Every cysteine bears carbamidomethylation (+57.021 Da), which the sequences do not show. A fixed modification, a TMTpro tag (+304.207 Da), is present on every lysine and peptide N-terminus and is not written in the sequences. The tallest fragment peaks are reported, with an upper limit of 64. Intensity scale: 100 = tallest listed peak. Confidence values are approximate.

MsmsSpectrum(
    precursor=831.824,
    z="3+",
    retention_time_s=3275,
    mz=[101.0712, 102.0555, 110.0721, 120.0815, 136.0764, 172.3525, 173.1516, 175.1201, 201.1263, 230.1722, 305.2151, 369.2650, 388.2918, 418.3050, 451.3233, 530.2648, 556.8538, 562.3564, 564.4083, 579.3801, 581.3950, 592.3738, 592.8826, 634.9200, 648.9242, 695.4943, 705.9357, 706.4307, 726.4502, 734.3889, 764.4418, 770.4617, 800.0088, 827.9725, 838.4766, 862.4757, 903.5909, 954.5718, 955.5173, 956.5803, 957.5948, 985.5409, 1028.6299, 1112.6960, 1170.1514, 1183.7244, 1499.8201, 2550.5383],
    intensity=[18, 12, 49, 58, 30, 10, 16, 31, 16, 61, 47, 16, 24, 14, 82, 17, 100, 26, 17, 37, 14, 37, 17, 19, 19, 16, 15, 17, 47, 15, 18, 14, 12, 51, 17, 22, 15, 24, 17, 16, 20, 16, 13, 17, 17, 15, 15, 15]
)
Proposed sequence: KLFDALNEDLFQK
Confidence: 99%
Runners-up: none close
Modifications: only the fixed ones; Chemical formula: C97[13C]21H188N20[15N]6O31; Theoretical neutral mass: 2492.4460 Da; Share of listed intensity explained: 52%; Bond coverage: 10 of 12; Species: Mus musculus; Order taken from the database: L2-D4
Annotated peaks:
mz,ion
101.0712,imm. Q
102.0555,imm. E
120.0815,imm. F
305.2151,whole tag
369.2650,b1(2+)
451.3233,y1
556.8538,b4(2+)
562.3564,y2-17
579.3801,y2
592.3738,b5(2+)
648.9242,b6(2+)
705.9357,b7(2+)
726.4502,y3
770.4617,b8(2+)
827.9725,b9(2+)
954.5718,y5
1112.6960,b4
1183.7244,b5

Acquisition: Sampled organism(s): Mus musculus. Proteins were subjected to digestion with trypsin. Spectrometer: Orbitrap Fusion Lumos.